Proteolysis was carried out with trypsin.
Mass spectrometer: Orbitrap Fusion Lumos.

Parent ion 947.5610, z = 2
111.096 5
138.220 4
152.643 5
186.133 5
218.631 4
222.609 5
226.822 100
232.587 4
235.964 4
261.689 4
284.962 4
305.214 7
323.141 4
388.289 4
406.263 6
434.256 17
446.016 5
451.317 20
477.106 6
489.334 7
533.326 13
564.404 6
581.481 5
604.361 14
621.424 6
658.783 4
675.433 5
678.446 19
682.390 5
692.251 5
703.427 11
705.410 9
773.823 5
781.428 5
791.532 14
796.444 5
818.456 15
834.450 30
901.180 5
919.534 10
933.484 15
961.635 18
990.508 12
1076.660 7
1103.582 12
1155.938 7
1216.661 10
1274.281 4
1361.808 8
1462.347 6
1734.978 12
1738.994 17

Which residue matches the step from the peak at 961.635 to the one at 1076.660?
Between the peaks lies a gap of 115.025, matching aspartate (D), for which the residue mass is 115.027.

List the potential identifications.
(tmtpro)-EVAVDDGILGGLK(tmtpro)
Estimated confidence: 99%
Alternative assignments: none close

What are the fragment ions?
tag ion at 305.214 | a1 at 406.263 | b1 at 434.256 | y1 at 451.317 | b2 at 533.326 | y2 at 564.404 | b3 at 604.361 | y3 at 621.424 | a4 at 675.433 | y4 at 678.446 | b4 at 703.427 | y5 at 791.532 | b5 at 818.456 | b6 at 933.484 | y7 at 961.635 | b7 at 990.508 | y8 at 1076.660 | b8 at 1103.582 | b9 at 1216.661 | y11 at 1361.808

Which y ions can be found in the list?
y1, y2, y3, y4, y5, y7, y8 and y11.